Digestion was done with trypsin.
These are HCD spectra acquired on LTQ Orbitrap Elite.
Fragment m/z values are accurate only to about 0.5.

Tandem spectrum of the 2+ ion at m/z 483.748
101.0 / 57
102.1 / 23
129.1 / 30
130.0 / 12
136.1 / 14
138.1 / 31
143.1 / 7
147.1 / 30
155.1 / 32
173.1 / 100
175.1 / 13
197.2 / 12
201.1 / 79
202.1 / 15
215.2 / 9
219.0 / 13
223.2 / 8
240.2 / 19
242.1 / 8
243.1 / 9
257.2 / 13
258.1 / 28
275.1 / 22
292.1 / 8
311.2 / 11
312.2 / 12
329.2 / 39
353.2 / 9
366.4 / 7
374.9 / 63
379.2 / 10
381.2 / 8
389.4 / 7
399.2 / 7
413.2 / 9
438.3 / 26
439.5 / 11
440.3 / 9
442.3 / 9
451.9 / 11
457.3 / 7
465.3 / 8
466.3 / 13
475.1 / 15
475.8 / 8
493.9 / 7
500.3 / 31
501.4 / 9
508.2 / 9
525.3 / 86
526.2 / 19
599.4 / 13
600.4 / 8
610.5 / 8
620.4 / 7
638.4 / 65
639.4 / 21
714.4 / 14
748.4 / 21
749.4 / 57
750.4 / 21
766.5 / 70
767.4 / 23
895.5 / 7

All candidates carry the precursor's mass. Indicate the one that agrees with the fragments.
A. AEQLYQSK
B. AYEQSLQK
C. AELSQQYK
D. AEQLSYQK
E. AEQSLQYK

Choose D, AEQLSYQK.

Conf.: 99%
Explained peaks: 129.1 is y1-H2O; 136.1 is Imm-Y; 147.1 is y1; 173.1 is a2; 201.1 is b2; 257.2 is y2-H2O; 258.1 is y2-NH3; 275.1 is y2; 311.2 is b3-H2O; 312.2 is b3-NH3; 329.2 is b3; 438.3 is y3; 442.3 is b4; 508.2 is y4-NH3; 525.3 is y4; 526.2 is y4 M+1; 620.4 is y5-H2O; 638.4 is y5; 639.4 is y5 M+1; 749.4 is y6-NH3; 750.4 is y6-NH3 M+1; 766.5 is y6; 767.4 is y6 M+1; 895.5 is y7